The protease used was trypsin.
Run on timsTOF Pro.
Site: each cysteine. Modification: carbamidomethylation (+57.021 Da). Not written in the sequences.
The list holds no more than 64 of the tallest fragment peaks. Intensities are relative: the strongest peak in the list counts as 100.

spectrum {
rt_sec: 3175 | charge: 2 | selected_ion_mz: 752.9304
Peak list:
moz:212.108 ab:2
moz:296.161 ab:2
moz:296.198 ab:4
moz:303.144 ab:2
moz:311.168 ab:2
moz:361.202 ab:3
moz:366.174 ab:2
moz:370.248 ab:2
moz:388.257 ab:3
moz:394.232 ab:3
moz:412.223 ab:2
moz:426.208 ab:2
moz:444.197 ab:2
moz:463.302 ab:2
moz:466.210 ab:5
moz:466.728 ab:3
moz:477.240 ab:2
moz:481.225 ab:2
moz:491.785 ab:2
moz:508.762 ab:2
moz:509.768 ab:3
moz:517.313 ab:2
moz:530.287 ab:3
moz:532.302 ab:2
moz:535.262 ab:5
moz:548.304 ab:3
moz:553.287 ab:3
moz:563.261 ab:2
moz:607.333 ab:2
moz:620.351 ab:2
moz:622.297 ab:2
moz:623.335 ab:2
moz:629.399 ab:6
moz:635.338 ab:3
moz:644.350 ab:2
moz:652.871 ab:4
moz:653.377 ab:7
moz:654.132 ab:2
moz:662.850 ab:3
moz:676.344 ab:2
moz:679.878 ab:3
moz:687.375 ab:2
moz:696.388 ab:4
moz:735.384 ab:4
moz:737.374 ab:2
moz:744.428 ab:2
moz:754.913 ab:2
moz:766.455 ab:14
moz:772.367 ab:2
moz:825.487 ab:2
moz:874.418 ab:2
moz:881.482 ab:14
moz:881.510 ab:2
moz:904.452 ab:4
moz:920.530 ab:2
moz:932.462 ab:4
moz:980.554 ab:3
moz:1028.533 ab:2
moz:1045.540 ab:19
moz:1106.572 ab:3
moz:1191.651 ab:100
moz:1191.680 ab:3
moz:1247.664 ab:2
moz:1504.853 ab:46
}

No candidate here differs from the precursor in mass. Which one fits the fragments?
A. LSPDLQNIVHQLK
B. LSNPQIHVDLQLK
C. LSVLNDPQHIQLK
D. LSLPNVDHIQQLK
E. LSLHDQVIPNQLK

LSLPNVDHIQQLK (D). b and y ions that find a matching peak: 7 for A, 6 for B, 6 for C, 10 for D and 6 for E.

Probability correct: 0.99
Peak labels:
296.198,b(3)-H2O
370.248,y(3)-H2O
388.257,y(3)
412.223,int(SLPN)
563.261,int(PNVDH)
623.335,b(11)++
629.399,y(5)
652.871,y(11)++
676.344,int(PNVDHI)
679.878,b(12)++
687.375,y(12)-H2O++
696.388,y(12)++
766.455,y(6)
881.482,y(7)
980.554,y(8)
1191.651,y(10)
1504.853,parent